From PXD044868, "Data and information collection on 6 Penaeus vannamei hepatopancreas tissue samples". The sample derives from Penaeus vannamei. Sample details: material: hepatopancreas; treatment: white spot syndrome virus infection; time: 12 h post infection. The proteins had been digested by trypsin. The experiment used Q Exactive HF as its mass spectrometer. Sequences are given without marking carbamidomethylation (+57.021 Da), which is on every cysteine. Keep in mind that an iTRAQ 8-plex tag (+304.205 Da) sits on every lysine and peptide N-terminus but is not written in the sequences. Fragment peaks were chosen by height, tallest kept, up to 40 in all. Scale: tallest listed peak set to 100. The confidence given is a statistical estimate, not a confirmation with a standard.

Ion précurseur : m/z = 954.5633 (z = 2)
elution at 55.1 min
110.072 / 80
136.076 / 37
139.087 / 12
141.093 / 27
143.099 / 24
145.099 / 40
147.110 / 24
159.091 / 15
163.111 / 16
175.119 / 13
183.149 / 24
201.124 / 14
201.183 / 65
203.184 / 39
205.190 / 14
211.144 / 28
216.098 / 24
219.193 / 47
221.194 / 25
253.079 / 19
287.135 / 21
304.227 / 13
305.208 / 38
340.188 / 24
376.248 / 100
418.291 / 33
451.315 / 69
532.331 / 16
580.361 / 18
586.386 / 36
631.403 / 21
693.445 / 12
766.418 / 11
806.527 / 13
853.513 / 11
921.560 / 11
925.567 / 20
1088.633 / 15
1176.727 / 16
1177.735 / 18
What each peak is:
451.315: y1
580.361: y2
766.418: y4
418.291: b1
532.331: b2
631.403: b3
305.208: intact tag
Shortlist:
1) LNVILDAVGEEK: almost certain
Modifications: only the fixed ones | Molecular formula: C71[13C]14H146N20[15N]2O26 | Theoretical neutral mass: 1907.1189 Da | Explained intensity: 19% | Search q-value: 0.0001 | Source protein: Putative von Willebrand factor A domain-containing protein 7 (C7M84_010982, A0A3R7NYX3) | Residues: 233-244 | Precursor neutral mass: 1907.112 Da | Termini: one end was not made by the enzyme | Order taken from the database: I4-V8, G9-E10